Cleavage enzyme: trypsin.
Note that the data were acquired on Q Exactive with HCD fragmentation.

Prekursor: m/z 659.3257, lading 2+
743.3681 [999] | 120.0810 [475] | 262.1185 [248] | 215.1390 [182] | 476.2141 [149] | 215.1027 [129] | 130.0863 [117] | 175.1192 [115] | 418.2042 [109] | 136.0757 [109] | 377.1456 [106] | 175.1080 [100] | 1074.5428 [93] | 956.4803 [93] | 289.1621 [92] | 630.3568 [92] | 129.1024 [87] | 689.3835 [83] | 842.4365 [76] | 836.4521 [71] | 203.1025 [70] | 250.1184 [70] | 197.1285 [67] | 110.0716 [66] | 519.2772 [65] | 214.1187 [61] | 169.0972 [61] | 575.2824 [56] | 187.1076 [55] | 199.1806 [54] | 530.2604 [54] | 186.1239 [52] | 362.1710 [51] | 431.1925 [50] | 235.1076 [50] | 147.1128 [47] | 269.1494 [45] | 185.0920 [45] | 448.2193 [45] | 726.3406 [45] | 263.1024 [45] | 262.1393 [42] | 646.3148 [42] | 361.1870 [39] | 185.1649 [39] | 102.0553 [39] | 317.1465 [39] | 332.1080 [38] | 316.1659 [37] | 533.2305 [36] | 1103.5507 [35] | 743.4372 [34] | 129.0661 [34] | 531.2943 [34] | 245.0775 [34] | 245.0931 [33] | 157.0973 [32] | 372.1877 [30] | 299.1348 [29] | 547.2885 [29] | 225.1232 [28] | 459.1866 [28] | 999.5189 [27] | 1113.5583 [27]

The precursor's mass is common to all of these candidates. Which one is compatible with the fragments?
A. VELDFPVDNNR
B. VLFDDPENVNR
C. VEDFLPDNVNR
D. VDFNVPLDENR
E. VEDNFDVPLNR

Candidate D.

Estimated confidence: 0.99
Assigned peaks: 175.1192 is y1; 289.1621 is y2; 418.2042 is y3; 533.2305 is y4; 646.3148 is y5; 743.3681 is y6; 372.1877 is y6++; 842.4365 is y7; 956.4803 is y8; 1103.5507 is y9; 215.1027 is b2; 362.1710 is b3; 476.2141 is b4; 575.2824 is b5; 726.3406 is y6-NH3; 459.1866 is b4-NH3; 187.1076 is a2; 448.2193 is a4; 547.2885 is a5; 186.1239 is internal NV-CO; 197.1285 is internal VP; 214.1187 is internal NV; 235.1076 is internal DF-CO; 245.0775 is internal DE; 262.1185 is internal FN; 263.1024 is internal DF; 361.1870 is internal FNV; 377.1456 is internal DFN; 102.0553 is immonium E; 120.0810 is immonium F